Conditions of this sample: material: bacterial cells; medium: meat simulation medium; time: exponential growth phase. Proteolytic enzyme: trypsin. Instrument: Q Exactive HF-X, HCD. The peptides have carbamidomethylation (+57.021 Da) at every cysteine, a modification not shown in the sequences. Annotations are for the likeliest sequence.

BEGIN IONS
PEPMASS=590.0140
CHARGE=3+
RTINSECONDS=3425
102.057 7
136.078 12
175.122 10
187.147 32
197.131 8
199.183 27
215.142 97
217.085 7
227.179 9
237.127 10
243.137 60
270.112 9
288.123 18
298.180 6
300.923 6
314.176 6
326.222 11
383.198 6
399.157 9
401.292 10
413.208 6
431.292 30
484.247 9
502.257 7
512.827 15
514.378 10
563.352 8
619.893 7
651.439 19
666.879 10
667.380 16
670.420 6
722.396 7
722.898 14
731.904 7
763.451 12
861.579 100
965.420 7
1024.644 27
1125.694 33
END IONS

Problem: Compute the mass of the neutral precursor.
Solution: 1767.020 Da, the result of (m/z minus 1.00728) times 3.

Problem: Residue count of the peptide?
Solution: 15 residues long.

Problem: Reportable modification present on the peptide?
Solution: Modifications to report: none.

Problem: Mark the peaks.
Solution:
102.057	immonium E
136.078	immonium Y
175.122	y1
199.183	int II-CO
215.142	a2
217.085	int DT
227.179	int II
243.137	b2
270.112	int ADT-H2O
288.123	int ADT
314.176	b3
326.222	y5++
401.292	y3
431.292	y7++
512.827	y8++
514.378	y4
563.352	y9++
619.893	y10++
651.439	y5
670.420	y11++
731.904	b13-H2O++
763.451	y13++
861.579	y7
1024.644	y8
1125.694	y9

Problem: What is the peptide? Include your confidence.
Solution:
1. IEADTLTYPIHIIIR | 98%